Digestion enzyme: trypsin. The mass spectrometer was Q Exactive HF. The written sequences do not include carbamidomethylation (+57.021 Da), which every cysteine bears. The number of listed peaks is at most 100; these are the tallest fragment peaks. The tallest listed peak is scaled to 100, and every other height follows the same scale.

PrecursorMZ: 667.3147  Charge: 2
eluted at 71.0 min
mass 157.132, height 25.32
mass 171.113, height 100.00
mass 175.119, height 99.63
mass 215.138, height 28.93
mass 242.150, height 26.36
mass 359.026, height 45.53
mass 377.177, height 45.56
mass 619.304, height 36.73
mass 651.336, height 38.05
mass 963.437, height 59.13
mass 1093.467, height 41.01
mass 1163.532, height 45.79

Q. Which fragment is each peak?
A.
ion	m/z
b2	171.113
y1	175.119
b3	242.150
y3	377.177
y5	619.304
y8	963.437

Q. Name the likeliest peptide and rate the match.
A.
* GIAETDQLESDR, 0.99

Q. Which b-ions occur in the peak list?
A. b2 and b3.

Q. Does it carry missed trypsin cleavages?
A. None.

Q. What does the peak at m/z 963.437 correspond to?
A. Ion y8 is the peak at m/z 963.437: the last 8 residues (TDQLESDR), charge 1+.

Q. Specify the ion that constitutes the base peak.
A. At m/z 171.113: b2, corresponding to the first 2 residues (GI), charge 1+.